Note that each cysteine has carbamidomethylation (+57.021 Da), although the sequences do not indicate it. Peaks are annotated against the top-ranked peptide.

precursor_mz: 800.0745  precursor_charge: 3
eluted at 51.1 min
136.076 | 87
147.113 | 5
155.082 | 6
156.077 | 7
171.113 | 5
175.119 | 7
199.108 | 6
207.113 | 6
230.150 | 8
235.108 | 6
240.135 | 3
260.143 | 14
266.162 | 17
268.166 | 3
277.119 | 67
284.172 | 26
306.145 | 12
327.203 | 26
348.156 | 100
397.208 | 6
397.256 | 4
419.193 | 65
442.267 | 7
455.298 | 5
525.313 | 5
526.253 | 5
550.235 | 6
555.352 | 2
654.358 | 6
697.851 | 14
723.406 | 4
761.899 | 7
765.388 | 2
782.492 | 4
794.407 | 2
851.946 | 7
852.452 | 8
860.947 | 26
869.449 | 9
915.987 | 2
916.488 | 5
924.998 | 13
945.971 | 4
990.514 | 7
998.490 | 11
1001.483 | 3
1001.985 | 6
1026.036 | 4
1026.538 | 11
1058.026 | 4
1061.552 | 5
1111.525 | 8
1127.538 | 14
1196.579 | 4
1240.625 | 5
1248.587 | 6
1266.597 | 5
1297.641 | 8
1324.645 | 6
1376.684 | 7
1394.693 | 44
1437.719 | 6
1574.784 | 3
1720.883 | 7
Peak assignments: b3+ at 348.156; Imm-Y at 136.076; b2+ at 277.119; b4+ at 419.193; y12+ at 1394.693; y15++ at 860.947; int(KPT) at 327.203; y2+ at 284.172; y2-H2O+ at 266.162; y12++ at 697.851; int(MK) at 260.143; y9+ at 1127.538; y16++ at 924.998; int(YAA) at 306.145; y8+ at 998.490; y7+ at 869.449; int(TK) at 230.150; y15-H2O++ isotope at 852.452; y11+ at 1297.641; y17++ at 990.514; y12-H2O+ at 1376.684; y15-H2O++ at 851.946; y13++ at 761.899; y15+ at 1720.883; y5+ at 654.358; int(YA) at 235.108; int(PT) at 199.108; int(PG) at 155.082; b5+ at 550.235; int(PGLE) at 397.208; int(YA-CO) at 207.113; y4+ at 525.313; y10+ at 1240.625; int(KPTK) at 455.298; y19++ at 1061.552; y1+ at 147.113; int(GL) at 171.113; y16-NH3++ at 916.488; int(PGLEE) at 526.253; y3+ at 397.256; y18++ at 1026.036; b19++ at 1058.026; int(PGL) at 268.166; b18++ at 1001.483; b14++ at 765.388; p-NH3+++ at 794.407; y16-H2O++ at 915.987
Assignment: (+42.01)-AYAAMKPTKPGLEESQEQIHK
Estimated probability: 99%
Could also be: n/a
Modified residues: acetylation on the N-terminus
Error: +0.8 ppm
Cleavages seen: 17 of 20
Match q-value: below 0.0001
Observed mass: 2397.202 Da
Residues whose order the peaks leave open: A1-Y2, P7-T8, S15-Q16

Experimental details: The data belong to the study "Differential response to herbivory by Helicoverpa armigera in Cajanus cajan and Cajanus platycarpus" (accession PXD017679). Taxon: Cajanus cajan. Experimental condition: material: leaf. The enzyme used for digestion was trypsin. The data come from Q Exactive HF.